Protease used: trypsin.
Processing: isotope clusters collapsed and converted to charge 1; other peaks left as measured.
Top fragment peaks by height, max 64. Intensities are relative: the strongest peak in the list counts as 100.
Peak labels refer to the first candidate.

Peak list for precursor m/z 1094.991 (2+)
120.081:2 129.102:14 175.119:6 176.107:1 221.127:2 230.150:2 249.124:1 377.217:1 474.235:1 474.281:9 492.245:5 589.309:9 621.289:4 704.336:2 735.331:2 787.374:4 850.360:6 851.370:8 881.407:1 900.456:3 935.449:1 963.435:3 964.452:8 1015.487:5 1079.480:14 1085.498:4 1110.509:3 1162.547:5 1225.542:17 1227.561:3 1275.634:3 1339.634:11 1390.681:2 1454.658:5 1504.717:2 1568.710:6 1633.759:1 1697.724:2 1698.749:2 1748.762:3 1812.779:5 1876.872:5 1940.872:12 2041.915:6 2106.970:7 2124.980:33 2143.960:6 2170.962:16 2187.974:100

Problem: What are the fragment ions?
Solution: 175.12 (y1 +R), 474.28 (y3 +WL), 589.31 (y4 +D), 704.34 (y5 +D), 851.37 (y6 +M[+15.9949]), 964.45 (y7 +I), 1079.48 (y8 +D), 1339.63 (y10 +LF), 1454.66 (y11 +D), 1568.71 (y12 +N), 1812.78 (y14 +DE), 1940.87 (y15 +K), 2041.92 (y16 +T), 249.12 (b2 +FT), 377.22 (b3 +K), 492.25 (b4 +D), 621.29 (b5 +E), 735.33 (b6 +N), 850.36 (b7 +D), 963.44 (b8 +L), 1110.51 (b9 +F), 1225.54 (b10 +D), 787.37 (y6-CH4SO), 900.46 (y7-CH4SO), 1015.49 (y8-CH4SO), 1162.55 (y9-CH4SO), 1275.63 (y10-CH4SO), 1876.87 (y15-CH4SO), 474.24 (b4-H2O), 221.13 (a2), 935.45 (a8), 120.08 (imm. F)

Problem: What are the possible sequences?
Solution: {"FTKDENDLFDIM[+15.9949]DDWLR": 0.99}